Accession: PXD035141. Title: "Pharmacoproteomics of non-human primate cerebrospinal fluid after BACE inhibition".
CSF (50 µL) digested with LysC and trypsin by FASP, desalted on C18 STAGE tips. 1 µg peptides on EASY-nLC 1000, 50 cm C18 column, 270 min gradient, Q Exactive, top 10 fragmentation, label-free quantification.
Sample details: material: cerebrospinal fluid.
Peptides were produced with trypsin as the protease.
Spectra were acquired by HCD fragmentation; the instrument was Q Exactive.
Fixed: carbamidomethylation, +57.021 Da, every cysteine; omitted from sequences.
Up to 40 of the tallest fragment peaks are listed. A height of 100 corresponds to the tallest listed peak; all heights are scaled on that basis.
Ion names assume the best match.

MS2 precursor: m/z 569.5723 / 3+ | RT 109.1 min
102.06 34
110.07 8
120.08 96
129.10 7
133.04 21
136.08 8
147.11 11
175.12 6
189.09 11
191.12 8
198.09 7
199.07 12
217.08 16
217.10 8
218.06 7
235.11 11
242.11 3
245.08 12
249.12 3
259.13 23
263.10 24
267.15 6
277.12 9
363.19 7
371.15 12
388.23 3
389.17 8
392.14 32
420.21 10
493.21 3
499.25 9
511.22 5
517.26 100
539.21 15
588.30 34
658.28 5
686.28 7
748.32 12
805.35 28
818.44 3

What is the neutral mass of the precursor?
The value is 1705.695 Da, the product of (m/z − 1.00728) and 3.

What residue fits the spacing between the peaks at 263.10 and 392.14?
Difference 129.04, in line with glutamate (E) (residue mass 129.04).

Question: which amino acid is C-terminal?
K (lysine).

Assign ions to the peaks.
147.11 is y1 | 363.19 is y3 | 420.21 is y4 | 517.26 is y5 | 259.13 is y5^2 | 588.30 is y6 | 748.32 is y7 | 805.35 is y8 | 511.22 is y10^2 | 658.28 is y12^2 | 263.10 is b2 | 392.14 is b3 | 539.21 is b4 | 686.28 is b5 | 129.10 is y1-18 | 499.25 is y5-18 | 235.11 is a2 | 189.09 is internal SE-28 | 199.07 is internal SE-18 | 217.08 is internal SE | 218.06 is internal GC | 242.11 is internal PGS | 245.08 is internal DE | 249.12 is internal EF-28 | 277.12 is internal EF | 371.15 is internal PGSE | 102.06 is Imm-E | 120.08 is Imm-F | 133.04 is Imm-C(cam)

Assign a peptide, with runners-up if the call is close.
FDEFFSEGCAPGSEK (secure, 99%)